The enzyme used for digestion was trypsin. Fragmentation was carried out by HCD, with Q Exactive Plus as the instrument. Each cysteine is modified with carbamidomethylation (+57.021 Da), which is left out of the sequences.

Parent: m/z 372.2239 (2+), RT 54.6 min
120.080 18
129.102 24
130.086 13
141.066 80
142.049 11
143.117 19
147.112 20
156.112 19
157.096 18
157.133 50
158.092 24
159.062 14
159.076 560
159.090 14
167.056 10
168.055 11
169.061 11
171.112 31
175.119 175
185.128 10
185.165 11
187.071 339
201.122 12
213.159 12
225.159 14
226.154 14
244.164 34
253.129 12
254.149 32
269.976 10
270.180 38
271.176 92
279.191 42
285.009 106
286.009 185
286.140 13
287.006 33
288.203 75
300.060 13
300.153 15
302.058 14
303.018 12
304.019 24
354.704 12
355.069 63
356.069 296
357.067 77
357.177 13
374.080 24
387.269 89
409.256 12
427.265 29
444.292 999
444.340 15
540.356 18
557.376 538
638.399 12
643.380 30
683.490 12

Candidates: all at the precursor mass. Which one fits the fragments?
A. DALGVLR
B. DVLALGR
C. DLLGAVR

DALGVLR (A). Matching b and y ions: 9 for A, 1 for B and 1 for C.

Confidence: secure, 99%
Peak identities: 175.119 (y1 +R); 288.203 (y2 +L); 387.269 (y3 +V); 444.292 (y4 +G); 557.376 (y5 +L); 279.191 (y5^2+); 187.071 (b2 +DA); 300.153 (b3 +L); 357.177 (b4 +G); 158.092 (y1-NH3); 271.176 (y2-NH3); 427.265 (y4-NH3); 169.061 (b2-H2O); 159.076 (a2); 129.102 (GV-CO internal); 143.117 (LG-CO internal); 157.096 (GV internal); 157.133 (AL-CO internal); 171.112 (LG internal); 185.128 (AL internal); 185.165 (VL-CO internal); 213.159 (VL internal); 270.180 (LGV internal)